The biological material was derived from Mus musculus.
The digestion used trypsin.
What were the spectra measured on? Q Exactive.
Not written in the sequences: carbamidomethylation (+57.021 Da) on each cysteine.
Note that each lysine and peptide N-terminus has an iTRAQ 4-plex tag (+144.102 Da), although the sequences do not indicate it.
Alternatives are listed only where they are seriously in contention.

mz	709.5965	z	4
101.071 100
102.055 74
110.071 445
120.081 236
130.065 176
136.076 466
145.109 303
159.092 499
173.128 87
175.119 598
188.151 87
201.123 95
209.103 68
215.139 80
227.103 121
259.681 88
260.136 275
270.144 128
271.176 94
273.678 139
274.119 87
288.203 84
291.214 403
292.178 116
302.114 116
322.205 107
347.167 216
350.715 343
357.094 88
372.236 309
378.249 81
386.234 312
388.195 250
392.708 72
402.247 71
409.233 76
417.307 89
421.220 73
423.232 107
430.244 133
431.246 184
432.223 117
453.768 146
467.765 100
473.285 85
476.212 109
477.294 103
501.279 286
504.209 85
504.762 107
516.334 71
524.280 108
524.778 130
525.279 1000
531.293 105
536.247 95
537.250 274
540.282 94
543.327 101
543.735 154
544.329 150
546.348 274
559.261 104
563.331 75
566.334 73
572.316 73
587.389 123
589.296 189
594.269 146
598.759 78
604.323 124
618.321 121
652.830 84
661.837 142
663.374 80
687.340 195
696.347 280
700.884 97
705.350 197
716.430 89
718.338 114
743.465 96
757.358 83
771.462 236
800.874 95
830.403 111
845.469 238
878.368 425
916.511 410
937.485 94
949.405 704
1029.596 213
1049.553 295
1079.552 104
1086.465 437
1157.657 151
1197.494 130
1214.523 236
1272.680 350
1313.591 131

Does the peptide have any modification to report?
Negative.

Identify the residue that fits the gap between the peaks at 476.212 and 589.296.
Subtraction gives 113.084, which matches the residue mass of leucine or isoleucine (L/I) (113.084).

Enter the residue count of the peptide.
Residue count: 22.

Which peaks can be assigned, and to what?
m/z 175.119: y1 +R
m/z 347.167: y3 +GD
m/z 476.212: y4 +E
m/z 589.296: y5 +L
m/z 718.338: y6 +E
m/z 878.368: y7 +C
m/z 949.405: y8 +A
m/z 1086.465: y9 +H
m/z 543.735: y9²⁺
m/z 1214.523: y10 +Q
m/z 1313.591: y11 +V
m/z 757.358: y13²⁺ +SI
m/z 800.874: y14²⁺ +S
m/z 417.307: b1 +K
m/z 546.348: b2 +E
m/z 273.678: b2²⁺
m/z 322.205: b3²⁺ +P
m/z 350.715: b4²⁺ +G
m/z 771.462: b5 +A
m/z 386.234: b5²⁺
m/z 467.765: b6²⁺ +Y
m/z 1049.553: b7 +D
m/z 525.279: b7²⁺
m/z 618.321: b8²⁺ +W
m/z 661.837: b9²⁺ +S
m/z 705.350: b10²⁺ +S
m/z 830.403: b19³⁺
m/z 1197.494: y10-NH3
m/z 598.759: y10-H2O²⁺
m/z 916.511: b6-H2O
m/z 652.830: b9-H2O²⁺
m/z 696.347: b10-H2O²⁺
m/z 743.465: a5
m/z 173.128: internal SI-CO
m/z 201.123: internal SI
m/z 209.103: internal HA
m/z 227.103: internal EP
m/z 274.119: internal WS
m/z 302.114: internal DW
m/z 504.209: internal PGAYD
m/z 101.071: immonium Q
m/z 102.055: immonium E
m/z 110.071: immonium H
m/z 136.076: immonium Y
m/z 159.092: immonium W
m/z 145.109: cleaved tag

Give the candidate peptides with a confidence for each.
1. KEPGAYDWSSIVQHACELEGDR	0.99

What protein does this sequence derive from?
Indolethylamine N-methyltransferase (Inmt, P40936), residues 101 to 122.

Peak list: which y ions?
y1, y3, y4, y5, y6, y7, y8, y9, y10, y11, y13 and y14.